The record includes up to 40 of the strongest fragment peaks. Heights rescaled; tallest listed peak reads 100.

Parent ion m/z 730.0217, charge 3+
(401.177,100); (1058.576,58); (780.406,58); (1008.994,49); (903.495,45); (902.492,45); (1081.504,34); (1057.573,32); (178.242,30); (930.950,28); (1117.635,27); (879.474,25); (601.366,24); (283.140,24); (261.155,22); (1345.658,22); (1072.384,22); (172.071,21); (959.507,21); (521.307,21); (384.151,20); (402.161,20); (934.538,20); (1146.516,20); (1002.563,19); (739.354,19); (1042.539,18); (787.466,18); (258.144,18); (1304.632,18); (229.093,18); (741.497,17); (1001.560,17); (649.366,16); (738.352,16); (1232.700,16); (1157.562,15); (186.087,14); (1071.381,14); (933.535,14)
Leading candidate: [Carbamyl]-QGVNNAEKFDYVMQFLNK
Confidence: 0.90
Formula: C97H146N26O30S | Precursor mass error: +0.6 ppm | Matched intensity: 31% | Species: Homo sapiens
Peak assignments: 172.071 b1; 229.093 b2; 261.155 y2; 521.307 y4; 649.366 y5; 780.406 y6; 879.474 y7; 930.950 y15²⁺; 1008.994 y17²⁺; 1042.539 y8; 1146.516 b10; 1157.562 y9; 1304.632 y10

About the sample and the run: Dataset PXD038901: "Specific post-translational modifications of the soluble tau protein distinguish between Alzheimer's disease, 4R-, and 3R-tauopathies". The sample was obtained from Homo sapiens. Conditions of this sample: material: post mortem brain cortex. Peptides were generated by digestion with trypsin. The mass spectrometer used was Orbitrap Fusion Lumos, with HCD as the fragmentation method.